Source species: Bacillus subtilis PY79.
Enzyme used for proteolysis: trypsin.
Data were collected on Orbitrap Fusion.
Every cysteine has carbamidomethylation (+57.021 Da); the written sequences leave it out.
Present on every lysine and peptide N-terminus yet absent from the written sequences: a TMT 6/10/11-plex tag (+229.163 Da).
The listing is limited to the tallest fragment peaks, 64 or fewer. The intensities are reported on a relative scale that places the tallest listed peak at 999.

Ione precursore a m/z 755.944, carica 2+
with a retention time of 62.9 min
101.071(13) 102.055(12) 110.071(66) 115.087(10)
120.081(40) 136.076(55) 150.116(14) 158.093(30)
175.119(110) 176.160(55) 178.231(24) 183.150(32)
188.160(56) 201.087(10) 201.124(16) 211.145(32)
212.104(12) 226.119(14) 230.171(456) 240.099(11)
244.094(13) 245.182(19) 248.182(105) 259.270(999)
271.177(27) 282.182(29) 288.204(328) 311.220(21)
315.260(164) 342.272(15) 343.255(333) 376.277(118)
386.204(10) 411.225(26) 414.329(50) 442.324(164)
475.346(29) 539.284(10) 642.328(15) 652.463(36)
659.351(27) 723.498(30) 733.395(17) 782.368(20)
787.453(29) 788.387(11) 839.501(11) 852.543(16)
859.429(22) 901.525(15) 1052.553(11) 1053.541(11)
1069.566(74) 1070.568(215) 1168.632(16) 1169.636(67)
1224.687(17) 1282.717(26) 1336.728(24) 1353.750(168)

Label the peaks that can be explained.
175.12 (y1) | 288.20 (y2) | 659.35 (y6) | 788.39 (y7) | 859.43 (y8) | 1069.57 (y10) | 1168.63 (y11) | 343.26 (b1) | 442.32 (b2) | 652.46 (b4) | 723.50 (b5) | 852.54 (b6) | 158.09 (y1-NH3) | 271.18 (y2-NH3) | 386.20 (y3-NH3) | 642.33 (y6-NH3) | 315.26 (a1) | 414.33 (a2) | 244.09 (internal GAD) | 282.18 (internal PLA) | 411.23 (internal PLAE) | 539.28 (internal PLAEQ) | 101.07 (imm. Q) | 102.06 (imm. E) | 230.17 (tag ion)

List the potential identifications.
LVPLAEQGADLR, 99%

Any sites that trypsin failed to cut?
None were missed.

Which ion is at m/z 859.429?
m/z 859.429 is y8: the last 8 residues (AEQGADLR), charge 1+.